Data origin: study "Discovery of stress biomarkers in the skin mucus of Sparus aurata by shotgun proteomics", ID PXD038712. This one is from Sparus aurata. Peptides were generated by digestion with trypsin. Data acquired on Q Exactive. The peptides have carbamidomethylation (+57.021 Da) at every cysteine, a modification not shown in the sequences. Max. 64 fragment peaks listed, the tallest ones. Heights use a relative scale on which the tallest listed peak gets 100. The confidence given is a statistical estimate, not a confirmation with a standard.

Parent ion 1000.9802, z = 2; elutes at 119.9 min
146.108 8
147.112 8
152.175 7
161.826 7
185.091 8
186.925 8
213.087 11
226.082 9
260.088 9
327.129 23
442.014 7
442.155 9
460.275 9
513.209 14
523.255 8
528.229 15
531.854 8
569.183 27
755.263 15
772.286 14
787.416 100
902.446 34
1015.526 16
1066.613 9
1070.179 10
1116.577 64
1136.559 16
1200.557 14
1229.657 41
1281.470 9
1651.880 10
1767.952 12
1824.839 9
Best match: GSDPDNWLTIDPETAEIK
Conf.: 0.90
PTMs: none
Formula: C87H133N21O33
Calculated monoisotopic mass: 1999.9375 Da
Intensity explained: 73%
Bonds covered: 8 of 17
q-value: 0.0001
Source protein: Desmoglein-2-like (LOC115592030, A0A671UTH7)
Taxon: Sparus aurata
Observed mass: 1999.946 Da
Order not shown by the fragments: G1-D3, P4-W7, P12-T14, A15-I17
Explained peaks:
787.416 y7
1116.577 y10
1229.657 y11
902.446 y8
569.183 b6-17
327.129 int PDN
1015.526 y9
528.229 int PETAE
755.263 b7-17
772.286 b7
513.209 int PDNW
213.087 int DP
460.275 y4
442.155 int DPDN
260.088 b3
147.112 y1
185.091 int DP-28